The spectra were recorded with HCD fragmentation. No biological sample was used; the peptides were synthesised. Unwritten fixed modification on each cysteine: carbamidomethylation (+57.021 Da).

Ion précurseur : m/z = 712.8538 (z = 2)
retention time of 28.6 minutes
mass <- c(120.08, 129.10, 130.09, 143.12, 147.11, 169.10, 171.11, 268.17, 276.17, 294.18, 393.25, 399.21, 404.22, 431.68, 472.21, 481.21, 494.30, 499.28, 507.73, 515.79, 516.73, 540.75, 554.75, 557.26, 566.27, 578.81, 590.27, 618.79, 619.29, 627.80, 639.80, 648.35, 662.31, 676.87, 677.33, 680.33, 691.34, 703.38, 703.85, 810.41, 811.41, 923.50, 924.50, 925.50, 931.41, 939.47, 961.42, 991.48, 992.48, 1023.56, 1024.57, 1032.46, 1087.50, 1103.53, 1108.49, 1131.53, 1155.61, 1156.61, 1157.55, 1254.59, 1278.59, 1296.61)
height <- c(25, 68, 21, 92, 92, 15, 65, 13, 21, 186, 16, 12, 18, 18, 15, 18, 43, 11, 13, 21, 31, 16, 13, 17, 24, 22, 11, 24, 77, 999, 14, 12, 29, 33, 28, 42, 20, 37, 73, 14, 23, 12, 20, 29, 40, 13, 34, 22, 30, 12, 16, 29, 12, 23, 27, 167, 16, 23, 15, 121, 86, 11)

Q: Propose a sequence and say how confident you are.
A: AVPSMRCETVFK
How sure: high

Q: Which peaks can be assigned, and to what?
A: 120.08 -> immonium F; 129.10 -> y1-H2O; 130.09 -> y1-NH3; 143.12 -> a2; 147.11 -> y1; 171.11 -> b2; 268.17 -> b3; 276.17 -> y2-H2O; 294.18 -> y2; 393.25 -> y3; 494.30 -> y4; 507.73 -> b9-H2O++; 516.73 -> b9++; 557.26 -> b10-H2O++; 566.27 -> b10++; 618.79 -> y10-H2O++; 619.29 -> y10-NH3++; 627.80 -> y10++; 639.80 -> b11++; 677.33 -> y11++; 703.85 -> p-H2O++; 931.41 -> b8; 939.47 -> y7; 1032.46 -> b9; 1103.53 -> a10; 1131.53 -> b10; 1157.55 -> y9; 1254.59 -> y10; 1278.59 -> b11